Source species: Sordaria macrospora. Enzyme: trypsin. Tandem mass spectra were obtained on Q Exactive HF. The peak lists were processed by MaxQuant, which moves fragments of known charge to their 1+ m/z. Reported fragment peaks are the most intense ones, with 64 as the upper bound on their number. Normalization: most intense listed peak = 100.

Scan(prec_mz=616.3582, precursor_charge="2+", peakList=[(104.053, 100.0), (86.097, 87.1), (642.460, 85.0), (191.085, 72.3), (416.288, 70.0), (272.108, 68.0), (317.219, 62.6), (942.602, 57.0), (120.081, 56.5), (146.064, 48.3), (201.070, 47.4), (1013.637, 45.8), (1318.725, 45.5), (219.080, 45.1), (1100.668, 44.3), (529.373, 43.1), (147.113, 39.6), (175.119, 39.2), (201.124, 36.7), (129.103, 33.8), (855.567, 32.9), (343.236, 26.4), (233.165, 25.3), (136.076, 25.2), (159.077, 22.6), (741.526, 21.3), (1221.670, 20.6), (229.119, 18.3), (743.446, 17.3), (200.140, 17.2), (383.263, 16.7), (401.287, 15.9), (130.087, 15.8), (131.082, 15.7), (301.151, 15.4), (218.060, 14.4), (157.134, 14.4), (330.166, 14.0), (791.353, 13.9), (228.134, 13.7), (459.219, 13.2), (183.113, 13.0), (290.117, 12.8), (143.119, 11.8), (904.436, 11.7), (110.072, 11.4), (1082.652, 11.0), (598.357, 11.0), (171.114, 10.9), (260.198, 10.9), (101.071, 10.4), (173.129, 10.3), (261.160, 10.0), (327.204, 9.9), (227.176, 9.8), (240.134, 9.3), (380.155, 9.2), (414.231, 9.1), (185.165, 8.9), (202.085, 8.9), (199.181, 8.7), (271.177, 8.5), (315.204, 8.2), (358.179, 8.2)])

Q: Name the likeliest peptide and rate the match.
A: MSASNVLIVGLK
Confidence: 0.99

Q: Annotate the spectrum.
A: 86.097 = immonium L/I, 104.053 = immonium M, 129.103 = y1-H2O, 130.087 = y1-NH3, 131.082 = internal-SA-CO, 143.119 = internal-GL-CO, 147.113 = y1, 159.077 = internal-SA, 171.114 = internal-GL, 191.085 = a2, 199.181 = internal-LI-CO, 201.070 = b2-H2O, 202.085 = internal-SN, 219.080 = b2, 227.176 = internal-LI, 260.198 = y2, 272.108 = b3-H2O, 290.117 = b3, 301.151 = internal-SNV, 317.219 = y3, 327.204 = internal-NVL, 383.263 = internal-LIVG, 416.288 = y4, 529.373 = y5, 642.460 = y6, 741.526 = y7, 855.567 = y8, 942.602 = y9, 1013.637 = y10, 1082.652 = y11-H2O, 1100.668 = y11

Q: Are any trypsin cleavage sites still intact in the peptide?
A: None present.

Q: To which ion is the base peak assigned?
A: m/z 104.053: immonium M, the immonium ion of methionine.

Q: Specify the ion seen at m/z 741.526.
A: The peak at m/z 741.526 is y7: the last 7 residues (VLIVGLK), charge 1+.